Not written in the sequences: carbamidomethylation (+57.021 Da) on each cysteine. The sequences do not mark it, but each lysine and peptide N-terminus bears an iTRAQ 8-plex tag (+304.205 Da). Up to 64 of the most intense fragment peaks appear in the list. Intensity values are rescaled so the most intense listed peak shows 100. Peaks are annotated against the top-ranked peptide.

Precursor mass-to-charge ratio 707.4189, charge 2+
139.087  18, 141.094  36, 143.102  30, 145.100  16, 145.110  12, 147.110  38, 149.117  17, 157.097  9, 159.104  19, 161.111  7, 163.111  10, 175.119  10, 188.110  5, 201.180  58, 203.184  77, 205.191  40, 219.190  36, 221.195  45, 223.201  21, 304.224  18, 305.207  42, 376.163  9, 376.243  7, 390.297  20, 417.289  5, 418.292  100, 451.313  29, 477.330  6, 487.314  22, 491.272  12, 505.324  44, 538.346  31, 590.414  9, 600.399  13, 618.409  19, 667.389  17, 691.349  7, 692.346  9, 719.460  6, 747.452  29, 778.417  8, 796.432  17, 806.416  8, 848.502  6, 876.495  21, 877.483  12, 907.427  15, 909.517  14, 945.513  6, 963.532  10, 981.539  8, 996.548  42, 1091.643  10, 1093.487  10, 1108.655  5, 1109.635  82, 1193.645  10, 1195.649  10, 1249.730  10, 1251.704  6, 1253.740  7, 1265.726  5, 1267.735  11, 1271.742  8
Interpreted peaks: 451.313 [y1], 538.346 [y2], 667.389 [y3], 796.432 [y4], 909.517 [y5], 996.548 [y6], 418.292 [b1], 505.324 [b2], 618.409 [b3], 747.452 [b4], 876.495 [b5], 963.532 [b6], 778.417 [y4-H2O], 487.314 [b2-H2O], 600.399 [b3-H2O], 945.513 [b6-H2O], 390.297 [a1], 477.330 [a2], 590.414 [a3], 719.460 [a4], 848.502 [a5]
Possible peptides:
  LSLEESK: leaning
  LSIEESK: doubtful
Precursor neutral mass: 1412.823 Da

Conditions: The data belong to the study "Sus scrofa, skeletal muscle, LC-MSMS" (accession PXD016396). The sample derives from Sus scrofa domesticus. Experimental condition: run type: fraction series; strain: Duroc x Landrace x Large White crossbred; material: longissimus dorsi skeletal muscle; multiplexed diets: control (1.31% lysine), lysine deficiency (0.83% lysine), lysine rescue, pooled reference; fraction: 8. For digestion, trypsin was used. Fragmentation by HCD; spectra measured on Orbitrap Fusion.